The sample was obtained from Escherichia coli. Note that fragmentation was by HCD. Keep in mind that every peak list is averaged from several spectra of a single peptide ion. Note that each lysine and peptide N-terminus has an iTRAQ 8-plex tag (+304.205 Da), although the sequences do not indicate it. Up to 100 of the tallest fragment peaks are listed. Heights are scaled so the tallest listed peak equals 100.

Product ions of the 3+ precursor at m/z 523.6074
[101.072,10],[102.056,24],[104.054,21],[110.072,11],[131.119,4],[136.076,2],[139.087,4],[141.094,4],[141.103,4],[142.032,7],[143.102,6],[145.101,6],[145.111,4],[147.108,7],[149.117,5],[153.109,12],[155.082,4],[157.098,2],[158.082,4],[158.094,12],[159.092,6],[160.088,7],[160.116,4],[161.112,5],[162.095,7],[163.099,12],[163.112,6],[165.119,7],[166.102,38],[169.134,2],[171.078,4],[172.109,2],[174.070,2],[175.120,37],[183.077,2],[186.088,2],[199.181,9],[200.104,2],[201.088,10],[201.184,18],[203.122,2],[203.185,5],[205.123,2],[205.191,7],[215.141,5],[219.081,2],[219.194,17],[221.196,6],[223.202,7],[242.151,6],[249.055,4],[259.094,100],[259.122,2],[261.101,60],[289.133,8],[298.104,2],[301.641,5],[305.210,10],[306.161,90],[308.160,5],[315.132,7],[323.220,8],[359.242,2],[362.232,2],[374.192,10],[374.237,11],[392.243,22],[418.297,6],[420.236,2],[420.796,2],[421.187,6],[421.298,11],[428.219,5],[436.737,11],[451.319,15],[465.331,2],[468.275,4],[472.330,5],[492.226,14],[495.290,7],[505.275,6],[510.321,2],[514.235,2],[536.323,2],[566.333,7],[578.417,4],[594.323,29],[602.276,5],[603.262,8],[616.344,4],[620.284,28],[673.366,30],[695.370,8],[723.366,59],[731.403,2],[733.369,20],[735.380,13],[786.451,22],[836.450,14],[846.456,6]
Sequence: SMAEIIQADMR
Match confidence: 0.99
Other possibilities: none found
Theoretical neutral mass: 1567.8005 Da
Bond coverage: 9 of 10
Order taken from the database: M2-A3
Peak identities: 306.161: y2+ | 723.366: b4+ | 175.120: y1+ | 594.323: b3+ | 620.284: y5+ | 102.056: imm E | 392.243: b1+ | 104.054: imm M | 733.369: y6+ | 836.450: b5+ | 492.226: y4+ | 158.094: y1-NH3+ | 101.072: imm Q | 305.210: tag ion | 289.133: y2-NH3+ | 603.262: y5-NH3+ | 695.370: a4+ | 315.132: int. QAD | 495.290: a2+ | 566.333: a3+ | 846.456: y7+ | 505.275: b2-H2O+ | 421.187: y3+ | 301.641: y5-H2O++ | 428.219: int. IQAD | 602.276: y5-H2O+